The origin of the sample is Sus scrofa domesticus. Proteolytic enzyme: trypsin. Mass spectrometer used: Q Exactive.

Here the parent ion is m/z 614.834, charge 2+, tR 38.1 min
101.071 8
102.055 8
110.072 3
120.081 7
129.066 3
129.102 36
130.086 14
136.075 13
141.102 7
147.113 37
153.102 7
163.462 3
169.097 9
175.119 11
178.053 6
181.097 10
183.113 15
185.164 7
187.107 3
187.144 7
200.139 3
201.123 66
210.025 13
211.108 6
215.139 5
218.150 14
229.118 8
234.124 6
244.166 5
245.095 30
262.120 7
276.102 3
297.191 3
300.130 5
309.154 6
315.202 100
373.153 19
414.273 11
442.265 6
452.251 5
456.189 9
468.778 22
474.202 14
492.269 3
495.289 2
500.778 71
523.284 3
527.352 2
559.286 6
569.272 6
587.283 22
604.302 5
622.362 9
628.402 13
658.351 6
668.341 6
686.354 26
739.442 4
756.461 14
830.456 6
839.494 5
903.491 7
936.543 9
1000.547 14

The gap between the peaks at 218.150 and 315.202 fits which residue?
A difference of 97.052 is observed; it matches proline (P), residue mass 97.053.

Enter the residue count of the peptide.
The peptide is 11 residues long.

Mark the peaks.
y1 +K 147.11, y2 +A 218.15, y3 +P 315.20, y4 +V 414.27, y5 +L 527.35, y6 +T 628.40, y7 +Q 756.46, y8 +M[+15.9949] 903.49, y8^2 452.25, y9 +P 1000.55, y9^2 500.78, b2 +EV 229.12, y1-H2O 129.10, y1-NH3 130.09, y2-H2O 200.14, y3-H2O 297.19, y8-CH4SO 839.49, y9-CH4SO 936.54, y9-CH4SO^2 468.78, y9-NH3^2 492.27, b2-H2O 211.11, a1 102.06, a2 201.12, int. PA-CO 141.10, int. PA 169.10, int. TL-CO 187.14, int. TL 215.14, int. PM[+15.9949] 245.10, int. M[+15.9949]Q 276.10, int. PM[+15.9949]Q 373.15, int. QTLV 442.27, int. PM[+15.9949]QT 474.20, int. PM[+15.9949]QTL 587.28, int. PM[+15.9949]QTLV 686.35, imm(Q) 101.07

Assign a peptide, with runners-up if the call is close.
EVPM[+15.9949]QTLVPAK, 0.99

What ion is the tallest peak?
m/z: 315.202 | Ion: y3 | Description: the last 3 residues (PAK), charge 1+

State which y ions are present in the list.
y1, y2, y3, y4, y5, y6, y7, y8 and y9.

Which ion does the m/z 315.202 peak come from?
For m/z 315.202, the assignment is y3: the last 3 residues (PAK), charge 1+.